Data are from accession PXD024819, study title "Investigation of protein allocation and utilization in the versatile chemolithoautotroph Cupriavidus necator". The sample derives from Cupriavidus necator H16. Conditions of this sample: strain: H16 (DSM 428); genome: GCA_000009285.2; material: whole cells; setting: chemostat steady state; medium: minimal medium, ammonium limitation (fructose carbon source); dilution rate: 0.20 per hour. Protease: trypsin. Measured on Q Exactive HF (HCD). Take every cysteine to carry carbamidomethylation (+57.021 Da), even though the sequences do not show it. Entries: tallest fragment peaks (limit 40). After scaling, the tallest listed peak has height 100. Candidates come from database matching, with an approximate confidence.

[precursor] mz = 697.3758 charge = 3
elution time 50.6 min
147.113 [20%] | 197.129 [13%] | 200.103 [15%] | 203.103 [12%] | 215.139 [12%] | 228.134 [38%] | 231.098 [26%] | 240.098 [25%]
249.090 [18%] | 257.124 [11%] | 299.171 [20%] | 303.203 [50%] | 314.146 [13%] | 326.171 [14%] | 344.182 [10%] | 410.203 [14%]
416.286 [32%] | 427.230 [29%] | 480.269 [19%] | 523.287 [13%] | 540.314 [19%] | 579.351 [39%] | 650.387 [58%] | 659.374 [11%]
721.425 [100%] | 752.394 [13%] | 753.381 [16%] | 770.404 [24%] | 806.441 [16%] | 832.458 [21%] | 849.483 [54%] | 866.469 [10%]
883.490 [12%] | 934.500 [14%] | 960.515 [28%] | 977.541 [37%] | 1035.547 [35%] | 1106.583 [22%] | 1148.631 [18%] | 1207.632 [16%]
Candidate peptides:
  LNAQLTELTEQQAAYIGVK (confident)
Elemental formula: C92H152N24O31 | Calculated mass: 2089.1055 Da | Bond coverage: 15 of 18 | Protein's organism: Cupriavidus necator | Measured neutral mass: 2089.106 Da | Order taken from the database: L1-N2, T6-E7, G17-V18
Marked peaks:
147.113 [20%] <y1+> | 197.129 [13%] <int. LT-H2O> | 200.103 [15%] <int. AQ> | 203.103 [12%] <int. TE-CO> | 215.139 [12%] <int. LT> | 228.134 [38%] <b2+> | 231.098 [26%] <int. TE> | 240.098 [25%] <n/a>
249.090 [18%] <n/a> | 257.124 [11%] <int. QQ> | 299.171 [20%] <b3+> | 303.203 [50%] <y3+> | 314.146 [13%] <int. NAQ> | 326.171 [14%] <int. LTE-H2O> | 344.182 [10%] <int. LTE> | 410.203 [14%] <b4-NH3+>
416.286 [32%] <y4+> | 427.230 [29%] <b4+> | 480.269 [19%] <n/a> | 523.287 [13%] <b5-NH3+> | 540.314 [19%] <b5+> | 579.351 [39%] <y5+> | 650.387 [58%] <y6+> | 659.374 [11%] <n/a>
721.425 [100%] <y7+> | 752.394 [13%] <b7-H2O+> | 753.381 [16%] <b7-NH3+> | 770.404 [24%] <b7+> | 806.441 [16%] <n/a> | 832.458 [21%] <n/a> | 849.483 [54%] <y8+> | 866.469 [10%] <b8-NH3+>
883.490 [12%] <b8+> | 934.500 [14%] <n/a> | 960.515 [28%] <y9-NH3+> | 977.541 [37%] <y9+> | 1035.547 [35%] <n/a> | 1106.583 [22%] <y10+> | 1148.631 [18%] <n/a> | 1207.632 [16%] <y11+>